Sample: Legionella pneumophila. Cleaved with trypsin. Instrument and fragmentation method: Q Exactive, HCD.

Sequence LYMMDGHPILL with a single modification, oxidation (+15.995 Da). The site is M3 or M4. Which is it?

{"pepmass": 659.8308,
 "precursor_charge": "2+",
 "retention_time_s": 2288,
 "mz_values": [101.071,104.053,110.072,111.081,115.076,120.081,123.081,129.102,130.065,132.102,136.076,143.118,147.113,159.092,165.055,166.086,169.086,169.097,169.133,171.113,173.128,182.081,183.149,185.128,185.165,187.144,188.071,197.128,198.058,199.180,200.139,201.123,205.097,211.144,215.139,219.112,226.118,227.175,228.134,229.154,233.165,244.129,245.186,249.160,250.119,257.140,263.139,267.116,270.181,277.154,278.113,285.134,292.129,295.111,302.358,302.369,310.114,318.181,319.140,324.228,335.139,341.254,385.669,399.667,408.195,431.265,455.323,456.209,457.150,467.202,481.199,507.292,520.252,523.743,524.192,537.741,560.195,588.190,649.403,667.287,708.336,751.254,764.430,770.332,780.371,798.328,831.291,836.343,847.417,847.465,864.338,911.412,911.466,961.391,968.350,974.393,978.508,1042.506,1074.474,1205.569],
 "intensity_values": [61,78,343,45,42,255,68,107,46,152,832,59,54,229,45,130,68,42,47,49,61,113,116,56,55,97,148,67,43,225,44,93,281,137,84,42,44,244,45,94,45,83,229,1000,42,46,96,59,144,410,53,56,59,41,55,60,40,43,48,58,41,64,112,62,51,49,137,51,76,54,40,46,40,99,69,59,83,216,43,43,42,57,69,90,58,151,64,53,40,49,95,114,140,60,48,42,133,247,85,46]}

M4 accounts for b(3) at 408.195 and y(8) at 911.466, which M3 cannot do. Modification site M4, peptide LYMM[Oxidation]DGHPILL.

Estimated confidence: very high, 99%
Assigned peaks: y(1) = 132.10 | y(2) = 245.19 | y(4) = 455.32 | y(6) = 649.40 | y(7) = 764.43 | y(8) = 911.47 | y(9) = 1042.51 | y(10) = 1205.57 | b(2) = 277.15 | b(3) = 408.20 | b(7) = 864.34 | b(8) = 961.39 | b(8)^2+ = 481.20 | b(9) = 1074.47 | b(9)^2+ = 537.74 | y(2)-H2O = 227.18 | y(8)-CH4SO = 847.47 | y(9)-CH4SO = 978.51 | a(2) = 249.16 | a(7) = 836.34 | int DGH = 310.11 | int PIL = 324.23 | int M[Oxidation]DGH = 457.15 | imm. M = 104.05 | imm. H = 110.07 | imm. Y = 136.08